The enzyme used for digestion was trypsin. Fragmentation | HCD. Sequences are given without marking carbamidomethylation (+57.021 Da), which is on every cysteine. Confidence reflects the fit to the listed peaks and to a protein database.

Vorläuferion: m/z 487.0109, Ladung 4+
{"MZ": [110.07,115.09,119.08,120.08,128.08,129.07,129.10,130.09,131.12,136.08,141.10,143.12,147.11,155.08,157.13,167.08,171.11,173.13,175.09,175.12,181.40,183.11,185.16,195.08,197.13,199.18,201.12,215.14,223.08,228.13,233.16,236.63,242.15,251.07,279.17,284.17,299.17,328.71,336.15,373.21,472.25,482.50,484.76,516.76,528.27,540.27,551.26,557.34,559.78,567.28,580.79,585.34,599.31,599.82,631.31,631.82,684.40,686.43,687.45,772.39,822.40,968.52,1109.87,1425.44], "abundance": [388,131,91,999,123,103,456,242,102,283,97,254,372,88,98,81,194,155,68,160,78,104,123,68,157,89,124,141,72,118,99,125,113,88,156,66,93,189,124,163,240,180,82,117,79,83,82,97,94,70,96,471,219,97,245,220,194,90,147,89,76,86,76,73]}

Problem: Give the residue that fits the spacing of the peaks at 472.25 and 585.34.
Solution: The step is 113.09; leucine or isoleucine (L/I) has residue mass 113.08 and matches it.

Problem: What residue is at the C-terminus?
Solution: Residue: lysine (K).

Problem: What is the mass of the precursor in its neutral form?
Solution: 1944.014 Da, which is the difference m/z − 1.00728 multiplied by 4.

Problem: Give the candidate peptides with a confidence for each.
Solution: SIRDLVTQM(ox)INREPEK
Confidence: 0.99

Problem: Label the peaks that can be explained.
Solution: 129.10 [y1-H2O]; 130.09 [y1-NH3]; 147.11 [y1]; 173.13 [a2]; 183.11 [b2-H2O]; 201.12 [b2]; 236.63 [b4++]; 373.21 [y3]; 472.25 [b4]; 482.50 [parent-H2O++++]; 484.76 [y8-CH4SO++]; 516.76 [y8++]; 557.34 [a5]; 580.79 [y9++]; 585.34 [b5]; 599.31 [y10-CH4SO++]; 631.31 [y10++]; 684.40 [b6]; 772.39 [y6]; 968.52 [y8-CH4SO]

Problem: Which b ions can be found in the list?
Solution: b2, b4, b5 and b6.

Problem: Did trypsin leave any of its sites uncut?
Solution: Yes, 2; the enzyme did not cut after R3 and R12.